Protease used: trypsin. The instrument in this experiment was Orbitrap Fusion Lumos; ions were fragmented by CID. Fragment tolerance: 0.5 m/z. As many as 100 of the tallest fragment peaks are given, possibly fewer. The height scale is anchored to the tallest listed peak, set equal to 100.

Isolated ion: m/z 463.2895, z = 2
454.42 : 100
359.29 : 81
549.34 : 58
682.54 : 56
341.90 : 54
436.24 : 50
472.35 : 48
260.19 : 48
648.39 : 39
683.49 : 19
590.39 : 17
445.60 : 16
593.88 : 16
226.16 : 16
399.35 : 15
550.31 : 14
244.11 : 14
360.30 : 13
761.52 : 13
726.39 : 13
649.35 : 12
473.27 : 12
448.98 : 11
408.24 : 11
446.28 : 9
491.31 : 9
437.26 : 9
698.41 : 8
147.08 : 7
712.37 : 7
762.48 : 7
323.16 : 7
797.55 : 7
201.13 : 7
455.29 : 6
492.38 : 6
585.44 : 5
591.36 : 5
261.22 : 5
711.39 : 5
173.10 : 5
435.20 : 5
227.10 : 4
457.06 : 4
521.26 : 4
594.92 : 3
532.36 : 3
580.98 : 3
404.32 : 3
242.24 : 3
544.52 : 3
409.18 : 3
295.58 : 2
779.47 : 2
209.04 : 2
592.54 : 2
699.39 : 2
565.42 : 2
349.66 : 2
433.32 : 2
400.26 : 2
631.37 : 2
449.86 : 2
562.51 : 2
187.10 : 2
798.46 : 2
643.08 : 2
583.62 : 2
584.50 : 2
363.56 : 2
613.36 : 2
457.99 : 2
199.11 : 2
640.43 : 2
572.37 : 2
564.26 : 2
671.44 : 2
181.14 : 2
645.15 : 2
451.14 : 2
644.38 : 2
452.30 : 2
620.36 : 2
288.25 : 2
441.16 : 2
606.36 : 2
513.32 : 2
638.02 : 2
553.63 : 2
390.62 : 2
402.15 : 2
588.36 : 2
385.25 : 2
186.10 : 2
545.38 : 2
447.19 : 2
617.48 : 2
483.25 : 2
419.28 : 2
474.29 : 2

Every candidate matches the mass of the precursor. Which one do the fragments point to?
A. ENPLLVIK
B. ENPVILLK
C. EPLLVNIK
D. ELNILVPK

Option: A; peptide: ENPLLVIK.

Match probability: 99%
Assigned peaks:
454.42: p-H2O++
359.29: y_3
549.34: b_5-H2O
682.54: y_6
341.90: y_6++
436.24: b_4-H2O
472.35: y_4
260.19: y_2
648.39: b_6-H2O
683.49: y_6 13C
226.16: b_2-H2O
244.11: b_2
360.30: y_3 13C
761.52: b_7-H2O
473.27: y_4 13C
147.08: y_1
323.16: b_3-H2O
585.44: y_5
242.24: y_2-H2O
779.47: b_7